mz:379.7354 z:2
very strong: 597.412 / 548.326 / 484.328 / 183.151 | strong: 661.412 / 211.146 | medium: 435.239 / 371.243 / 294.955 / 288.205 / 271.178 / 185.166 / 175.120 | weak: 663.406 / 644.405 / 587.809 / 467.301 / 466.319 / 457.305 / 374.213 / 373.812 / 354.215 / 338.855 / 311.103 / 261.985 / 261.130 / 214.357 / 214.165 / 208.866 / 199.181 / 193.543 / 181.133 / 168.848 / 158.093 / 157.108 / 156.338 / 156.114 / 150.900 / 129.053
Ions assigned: 484.328 y4-64, 183.151 a2, 548.326 y4, 597.412 y5-64, 211.146 b2, 661.412 y5, 371.243 y3-64, 175.120 y1, 435.239 y3, 288.205 y2, 271.178 y2-17, 374.213 LIM[Oxidation] internal, 158.093 y1-17, 261.130 IM[Oxidation] internal, 157.108 y1-18
Plausible peptides: {"PLIM[Oxidation]IR": "60%", "PLLM[Oxidation]LR": "35%"}
The sequence fits with Ile and with Leu.

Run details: Taxonomy: Homo sapiens. The protease used was trypsin. Fragmented using HCD.